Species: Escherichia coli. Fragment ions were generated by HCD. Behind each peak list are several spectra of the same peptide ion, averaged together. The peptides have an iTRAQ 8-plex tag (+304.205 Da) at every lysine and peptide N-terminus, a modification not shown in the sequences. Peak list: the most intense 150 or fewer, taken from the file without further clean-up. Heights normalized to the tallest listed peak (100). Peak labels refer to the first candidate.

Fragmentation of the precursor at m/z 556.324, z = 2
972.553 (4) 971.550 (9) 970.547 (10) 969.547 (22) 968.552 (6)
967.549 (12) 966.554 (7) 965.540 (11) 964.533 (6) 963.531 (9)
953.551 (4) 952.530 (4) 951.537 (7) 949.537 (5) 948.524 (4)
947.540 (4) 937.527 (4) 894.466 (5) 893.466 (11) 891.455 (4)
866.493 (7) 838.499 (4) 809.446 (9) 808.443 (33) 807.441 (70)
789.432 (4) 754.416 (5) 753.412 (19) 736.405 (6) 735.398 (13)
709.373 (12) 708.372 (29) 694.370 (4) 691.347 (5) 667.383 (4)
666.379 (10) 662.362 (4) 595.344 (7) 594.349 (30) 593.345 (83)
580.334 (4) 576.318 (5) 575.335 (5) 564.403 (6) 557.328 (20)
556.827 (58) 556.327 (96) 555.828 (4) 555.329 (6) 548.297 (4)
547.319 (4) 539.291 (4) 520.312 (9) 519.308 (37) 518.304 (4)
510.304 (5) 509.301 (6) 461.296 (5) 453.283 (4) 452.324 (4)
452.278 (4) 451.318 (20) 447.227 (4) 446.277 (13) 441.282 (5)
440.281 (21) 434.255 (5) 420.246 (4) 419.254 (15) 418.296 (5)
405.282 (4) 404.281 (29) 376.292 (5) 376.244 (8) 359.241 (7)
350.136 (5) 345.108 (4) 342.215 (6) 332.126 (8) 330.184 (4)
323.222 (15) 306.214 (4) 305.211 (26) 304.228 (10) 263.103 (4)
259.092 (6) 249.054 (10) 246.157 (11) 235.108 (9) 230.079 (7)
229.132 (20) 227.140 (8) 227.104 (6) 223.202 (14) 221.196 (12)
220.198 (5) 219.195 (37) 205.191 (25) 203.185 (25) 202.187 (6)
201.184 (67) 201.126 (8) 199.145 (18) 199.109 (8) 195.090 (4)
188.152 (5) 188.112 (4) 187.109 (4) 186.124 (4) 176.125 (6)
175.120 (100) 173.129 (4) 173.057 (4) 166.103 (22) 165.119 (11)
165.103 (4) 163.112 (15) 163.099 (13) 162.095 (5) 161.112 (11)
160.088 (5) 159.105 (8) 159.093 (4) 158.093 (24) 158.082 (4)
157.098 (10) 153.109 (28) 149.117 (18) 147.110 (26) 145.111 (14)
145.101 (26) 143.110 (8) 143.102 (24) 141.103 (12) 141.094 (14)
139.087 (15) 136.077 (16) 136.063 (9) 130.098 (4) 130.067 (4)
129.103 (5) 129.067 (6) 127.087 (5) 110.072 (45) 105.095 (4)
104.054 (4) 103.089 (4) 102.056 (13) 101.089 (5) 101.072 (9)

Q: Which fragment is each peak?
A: 175.120 = y1 +R, 246.157 = y2 +A, 359.241 = y3 +L, 446.277 = y4 +S, 593.345 = y5 +F, 708.372 = y6 +D, 404.281 = b1 +V, 519.308 = b2 +D, 666.379 = b3 +F, 753.412 = b4 +S, 866.493 = b5 +L, 937.527 = b6 +A, 158.093 = y1-NH3, 229.132 = y2-NH3, 342.215 = y3-NH3, 575.335 = y5-H2O, 576.318 = y5-NH3, 691.347 = y6-NH3, 735.398 = b4-H2O, 376.292 = a1, 838.499 = a5, 547.319 = parent-H2O(2+), 556.327 = parent(2+), 332.126 = int DFS-H2O, 350.136 = int DFS, 305.211 = cleaved tag, 159.093 = y1-NH3+i, 176.125 = y1+i, 306.214 = cleaved tag+i, 405.282 = b1+i, 520.312 = b2+i, 556.827 = parent(2+)+i, 557.328 = parent(2+)+2i, 594.349 = y5+i, 595.344 = y5+2i, 667.383 = b3+i, 709.373 = y6+i, 736.405 = b4-H2O+i, 754.416 = b4+i

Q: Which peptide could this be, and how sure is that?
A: VDFSLAR [high, 99%]

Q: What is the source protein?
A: AMP nucleosidase (amn, P0AE12), residues 179 to 185.

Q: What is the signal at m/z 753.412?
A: The peak at m/z 753.412 is the ion b4, which here means the first 4 residues (VDFS), charge 1+.

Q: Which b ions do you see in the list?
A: b1, b2, b3, b4, b5 and b6.